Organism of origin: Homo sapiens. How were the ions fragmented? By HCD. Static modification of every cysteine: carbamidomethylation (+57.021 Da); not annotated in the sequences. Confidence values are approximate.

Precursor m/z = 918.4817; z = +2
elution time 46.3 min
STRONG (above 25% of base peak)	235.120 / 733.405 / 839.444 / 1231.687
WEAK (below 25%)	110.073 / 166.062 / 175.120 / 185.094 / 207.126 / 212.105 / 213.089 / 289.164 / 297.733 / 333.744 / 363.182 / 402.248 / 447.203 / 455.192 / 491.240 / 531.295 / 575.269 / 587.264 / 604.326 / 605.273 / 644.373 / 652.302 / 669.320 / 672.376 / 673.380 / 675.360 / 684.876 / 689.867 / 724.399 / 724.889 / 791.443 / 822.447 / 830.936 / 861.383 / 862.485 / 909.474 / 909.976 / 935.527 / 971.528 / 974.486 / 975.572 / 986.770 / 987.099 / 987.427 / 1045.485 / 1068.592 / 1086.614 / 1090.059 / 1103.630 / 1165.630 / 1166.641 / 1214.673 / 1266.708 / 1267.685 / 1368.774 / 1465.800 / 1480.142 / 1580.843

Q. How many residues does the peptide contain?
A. The peptide has 16 residues.

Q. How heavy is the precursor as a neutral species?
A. 1834.949 Da; that is (m/z − 1.00728) times 2.

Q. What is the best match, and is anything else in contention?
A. SAPDPHQQLAFLEINR (99%)

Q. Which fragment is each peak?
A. 110.073 [immonium H], 175.120 [y1+], 185.094 [internal PD-CO], 207.126 [internal PH-CO], 213.089 [internal PD], 235.120 [internal PH], 289.164 [y2+], 363.182 [internal PHQ], 402.248 [y3+], 447.203 [internal PDPH], 491.240 [internal PHQQ], 531.295 [y4+], 587.264 [b6-H2O+], 604.326 [internal PHQQL], 605.273 [b6+], 644.373 [y5+], 675.360 [internal PHQQLA], 684.876 [y11++], 724.399 [y12-H2O++], 724.889 [y12-NH3++], 733.405 [y12++], 791.443 [y6+], 830.936 [y14-NH3++], 839.444 [y14++], 861.383 [b8+], 862.485 [y7+], 909.474 [p-H2O++], 909.976 [p-NH3++], 974.486 [b9+], 975.572 [y8+], 1086.614 [y9-NH3+], 1103.630 [y9+], 1214.673 [y10-NH3+], 1231.687 [y10+], 1465.800 [y12+], 1580.843 [y13+]

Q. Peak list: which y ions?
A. y1, y2, y3, y4, y5, y6, y7, y8, y9, y10, y11, y12, y13 and y14.

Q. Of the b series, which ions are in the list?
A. b6, b8 and b9.